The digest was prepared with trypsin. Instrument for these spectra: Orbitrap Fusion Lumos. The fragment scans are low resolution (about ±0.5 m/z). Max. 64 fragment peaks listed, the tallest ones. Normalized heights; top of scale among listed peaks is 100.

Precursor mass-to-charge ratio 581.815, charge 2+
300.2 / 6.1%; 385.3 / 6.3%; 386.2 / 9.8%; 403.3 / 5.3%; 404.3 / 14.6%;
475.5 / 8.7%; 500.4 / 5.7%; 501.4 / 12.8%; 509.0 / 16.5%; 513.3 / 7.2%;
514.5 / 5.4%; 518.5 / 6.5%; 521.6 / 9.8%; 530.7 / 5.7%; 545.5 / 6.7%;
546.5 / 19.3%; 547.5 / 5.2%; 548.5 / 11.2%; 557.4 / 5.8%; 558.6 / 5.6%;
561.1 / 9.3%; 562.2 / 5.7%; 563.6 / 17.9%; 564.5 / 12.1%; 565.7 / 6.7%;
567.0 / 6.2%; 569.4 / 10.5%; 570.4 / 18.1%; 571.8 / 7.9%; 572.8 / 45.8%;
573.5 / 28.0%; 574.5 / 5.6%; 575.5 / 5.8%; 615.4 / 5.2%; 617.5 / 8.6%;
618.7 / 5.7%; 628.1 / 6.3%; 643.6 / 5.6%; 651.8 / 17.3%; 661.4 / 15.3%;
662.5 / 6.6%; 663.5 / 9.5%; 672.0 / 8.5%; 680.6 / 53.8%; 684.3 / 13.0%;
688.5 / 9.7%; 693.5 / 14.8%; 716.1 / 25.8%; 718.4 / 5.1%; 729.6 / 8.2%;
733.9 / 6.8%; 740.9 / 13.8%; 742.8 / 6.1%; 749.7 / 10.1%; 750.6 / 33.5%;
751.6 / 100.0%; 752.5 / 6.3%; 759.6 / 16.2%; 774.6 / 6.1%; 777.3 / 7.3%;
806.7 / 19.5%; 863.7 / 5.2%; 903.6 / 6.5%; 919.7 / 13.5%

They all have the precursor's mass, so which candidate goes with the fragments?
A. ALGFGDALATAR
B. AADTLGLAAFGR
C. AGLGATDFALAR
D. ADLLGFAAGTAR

D

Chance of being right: 99%
Marked peaks:
ion	m/z
p-H2O²⁺	572.8
y8	750.6
y6	546.5
b8	759.6
y7	693.5
y4	404.3
b7	688.5
y5	475.5
b6	617.5
y9	863.7
y6+i	547.5